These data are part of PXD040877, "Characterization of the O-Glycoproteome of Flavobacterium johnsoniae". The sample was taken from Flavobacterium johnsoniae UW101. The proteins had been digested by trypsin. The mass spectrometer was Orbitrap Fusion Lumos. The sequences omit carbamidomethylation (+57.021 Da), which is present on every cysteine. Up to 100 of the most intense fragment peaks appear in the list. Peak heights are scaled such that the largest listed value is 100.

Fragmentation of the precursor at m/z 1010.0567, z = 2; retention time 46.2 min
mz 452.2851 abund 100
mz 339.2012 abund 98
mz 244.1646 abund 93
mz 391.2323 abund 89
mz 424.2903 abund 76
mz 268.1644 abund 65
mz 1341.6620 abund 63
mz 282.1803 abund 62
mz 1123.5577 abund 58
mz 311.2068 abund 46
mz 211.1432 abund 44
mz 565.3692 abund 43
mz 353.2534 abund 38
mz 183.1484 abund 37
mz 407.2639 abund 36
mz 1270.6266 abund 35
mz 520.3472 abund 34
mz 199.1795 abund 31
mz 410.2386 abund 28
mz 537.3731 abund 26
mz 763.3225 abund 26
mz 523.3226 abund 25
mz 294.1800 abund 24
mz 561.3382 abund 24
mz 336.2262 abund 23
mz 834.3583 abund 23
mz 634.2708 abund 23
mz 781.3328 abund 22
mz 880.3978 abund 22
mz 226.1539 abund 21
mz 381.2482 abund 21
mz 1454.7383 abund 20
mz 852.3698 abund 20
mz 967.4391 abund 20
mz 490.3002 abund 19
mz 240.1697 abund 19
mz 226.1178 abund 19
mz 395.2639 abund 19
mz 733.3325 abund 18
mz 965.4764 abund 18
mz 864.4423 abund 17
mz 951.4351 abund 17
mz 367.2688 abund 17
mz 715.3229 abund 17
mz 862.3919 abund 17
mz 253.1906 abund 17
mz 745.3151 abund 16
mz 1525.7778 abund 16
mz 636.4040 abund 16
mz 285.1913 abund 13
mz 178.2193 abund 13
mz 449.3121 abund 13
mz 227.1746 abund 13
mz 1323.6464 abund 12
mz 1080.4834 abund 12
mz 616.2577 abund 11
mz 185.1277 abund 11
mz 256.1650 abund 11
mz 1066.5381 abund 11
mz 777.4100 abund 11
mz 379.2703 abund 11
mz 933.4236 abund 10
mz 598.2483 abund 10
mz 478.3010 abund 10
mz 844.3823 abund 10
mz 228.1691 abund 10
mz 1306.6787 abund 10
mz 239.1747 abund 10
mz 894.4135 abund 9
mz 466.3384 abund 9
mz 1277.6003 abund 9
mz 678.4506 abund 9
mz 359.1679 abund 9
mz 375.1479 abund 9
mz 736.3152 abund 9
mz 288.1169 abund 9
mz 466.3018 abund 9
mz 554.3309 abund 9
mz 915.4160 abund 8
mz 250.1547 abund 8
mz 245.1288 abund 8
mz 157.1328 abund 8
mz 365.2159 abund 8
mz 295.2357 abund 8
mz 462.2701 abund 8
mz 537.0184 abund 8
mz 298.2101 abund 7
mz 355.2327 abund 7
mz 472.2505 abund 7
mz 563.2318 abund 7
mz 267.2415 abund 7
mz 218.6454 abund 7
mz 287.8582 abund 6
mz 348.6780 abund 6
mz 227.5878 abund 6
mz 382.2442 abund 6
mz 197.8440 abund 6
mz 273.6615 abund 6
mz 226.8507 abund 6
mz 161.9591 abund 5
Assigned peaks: y2 +PK (244.1646), y3 +F (391.2323), y4 +V (490.3002), y5 +A (561.3382), y7 +SE (777.4100), y8 +S (864.4423), y10 +TT (1066.5381), y11 +G (1123.5577), y12 +F (1270.6266), y13 +A (1341.6620), y14 +I (1454.7383), y15 +A (1525.7778), b2 +II (227.1746), b4 +GP (381.2482), b6 +LA (565.3692), b7 +I (678.4506), y2-H2O (226.1539), y13-H2O (1323.6464), a2 (199.1795), a4 (353.2534), a6 (537.3731), AIA internal (256.1650), IGP internal (268.1644), PLA internal (282.1803), SEA internal (288.1169), LAI internal (298.2101), GPLA internal (339.2012), SSEA internal (375.1479), PLAI internal (395.2639), PLAIA internal (466.3018)
What it could be:
#1 IIGPLAIAFGTTSSEAVFPK: 0.99
Calculated monoisotopic mass: 2018.1088 Da; Precursor mass error: -4.9 ppm; Matched intensity: 45%; Bond coverage: 14 of 19; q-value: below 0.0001; Protein match: Sodium:dicarboxylate symporter (Fjoh_4575, A5FB37); Organism: Flavobacterium johnsoniae; Stretches of unproven order: G3-P4, S14-E15, P19-K20